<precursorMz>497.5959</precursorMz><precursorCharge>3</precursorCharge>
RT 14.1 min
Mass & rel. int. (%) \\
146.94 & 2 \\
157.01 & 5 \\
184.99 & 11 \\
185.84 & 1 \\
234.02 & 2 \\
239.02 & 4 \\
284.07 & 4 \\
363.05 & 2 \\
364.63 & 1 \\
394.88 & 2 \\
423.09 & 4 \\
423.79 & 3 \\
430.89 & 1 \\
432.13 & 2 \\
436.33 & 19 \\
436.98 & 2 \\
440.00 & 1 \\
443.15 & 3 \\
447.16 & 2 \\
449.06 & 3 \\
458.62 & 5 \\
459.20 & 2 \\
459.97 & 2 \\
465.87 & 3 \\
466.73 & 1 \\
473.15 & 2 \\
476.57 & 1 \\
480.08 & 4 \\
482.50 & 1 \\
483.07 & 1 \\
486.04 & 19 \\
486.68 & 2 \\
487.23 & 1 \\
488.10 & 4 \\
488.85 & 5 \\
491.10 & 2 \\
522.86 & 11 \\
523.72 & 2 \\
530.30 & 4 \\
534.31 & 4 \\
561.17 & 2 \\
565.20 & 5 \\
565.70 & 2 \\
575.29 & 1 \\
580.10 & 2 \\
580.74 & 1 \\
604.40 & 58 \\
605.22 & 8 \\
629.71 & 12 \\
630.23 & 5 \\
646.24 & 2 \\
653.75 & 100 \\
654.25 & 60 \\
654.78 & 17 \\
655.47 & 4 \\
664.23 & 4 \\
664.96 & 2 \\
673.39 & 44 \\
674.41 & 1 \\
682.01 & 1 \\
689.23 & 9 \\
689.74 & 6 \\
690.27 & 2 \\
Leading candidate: LAVYQAGAREGAER
Confidence: confident, 99%
Modified residues: none
Elemental formula: C63H103N21O21
Matched intensity: 45%
Cleavages seen: 6 of 13
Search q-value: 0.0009
Protein's organism: Homo sapiens
Precursor neutral mass: 1489.766 Da
Order not fixed by the main ion series: Q5-R9, G11-R14
Peak identities: 184.99 = b_2, 284.07 = b_3, 432.13 = y_4, 436.33 = y_12+++, 465.87 = b_9++, 522.86 = y_10++, 530.30 = b_10++, 604.40 = y_11++, 653.75 = y_12++, 689.23 = y_13++

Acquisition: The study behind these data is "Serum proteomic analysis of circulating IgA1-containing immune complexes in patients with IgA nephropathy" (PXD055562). The sample originates from Homo sapiens. Digestion: trypsin. MS used: LTQ Orbitrap Velos. MS2 resolution: low (0.5 m/z tolerance).